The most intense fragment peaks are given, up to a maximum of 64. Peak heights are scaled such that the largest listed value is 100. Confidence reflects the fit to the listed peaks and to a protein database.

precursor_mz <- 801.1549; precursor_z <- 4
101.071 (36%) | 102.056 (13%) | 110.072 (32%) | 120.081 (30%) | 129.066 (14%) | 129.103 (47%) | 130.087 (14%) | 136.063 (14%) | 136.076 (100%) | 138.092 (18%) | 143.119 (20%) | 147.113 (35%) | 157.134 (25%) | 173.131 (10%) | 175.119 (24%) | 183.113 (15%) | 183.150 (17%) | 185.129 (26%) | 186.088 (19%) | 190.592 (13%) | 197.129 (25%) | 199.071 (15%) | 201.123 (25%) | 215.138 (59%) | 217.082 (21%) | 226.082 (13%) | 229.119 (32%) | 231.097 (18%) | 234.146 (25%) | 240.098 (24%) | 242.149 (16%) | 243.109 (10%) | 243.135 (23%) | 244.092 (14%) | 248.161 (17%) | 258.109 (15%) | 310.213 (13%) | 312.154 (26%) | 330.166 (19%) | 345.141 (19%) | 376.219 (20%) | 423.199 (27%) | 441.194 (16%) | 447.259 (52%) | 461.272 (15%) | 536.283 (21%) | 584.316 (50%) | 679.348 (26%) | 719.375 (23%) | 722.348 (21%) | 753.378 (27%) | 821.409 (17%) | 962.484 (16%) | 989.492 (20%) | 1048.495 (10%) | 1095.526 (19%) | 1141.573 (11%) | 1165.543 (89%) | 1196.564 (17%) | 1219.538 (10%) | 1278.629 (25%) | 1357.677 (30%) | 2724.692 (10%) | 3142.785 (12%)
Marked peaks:
m/z 147.11: y1 +K
m/z 248.16: y2 +T
m/z 376.22: y3 +Q
m/z 447.26: y4 +A
m/z 584.32: y5 +H
m/z 1141.57: y10
m/z 962.48: y17++
m/z 423.20: b4
m/z 536.28: b5 +I
m/z 722.35: b7 +GE
m/z 821.41: b8 +V
m/z 1165.54: b12
m/z 1278.63: b13 +I
m/z 129.10: y1-H2O
m/z 130.09: y1-NH3
m/z 244.09: int ADG
m/z 312.15: int EVT-H2O
m/z 330.17: int EVT
m/z 345.14: int TADG
m/z 101.07: Imm-Q
m/z 102.06: Imm-E
m/z 110.07: Imm-H
Interpretation: DAVHIGEVTADGILAIQNQDGQQMIHAQTK
Reliability: good, 90%
Runners-up: n/a
Mods: none | Monoisotopic mass: 3200.5884 Da | Precursor mass error: +0.6 ppm | Explained intensity: 40% | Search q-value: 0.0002 | Taxon: Bacillus subtilis | Precursor neutral mass: 3200.590 Da | Residues the ladder does not order: D1-H4, G6-E7, T9-G12, L14-D20, G21-I25

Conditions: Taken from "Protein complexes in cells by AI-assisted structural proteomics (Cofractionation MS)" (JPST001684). Taxonomy: Bacillus subtilis subsp. subtilis str. 168. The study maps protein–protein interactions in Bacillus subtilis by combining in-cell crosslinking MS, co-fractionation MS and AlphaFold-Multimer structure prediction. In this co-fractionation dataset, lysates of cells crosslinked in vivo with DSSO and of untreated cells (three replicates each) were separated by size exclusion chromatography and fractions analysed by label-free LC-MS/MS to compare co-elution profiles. Cleavage enzyme: trypsin. Mass spectrometer used: Q Exactive.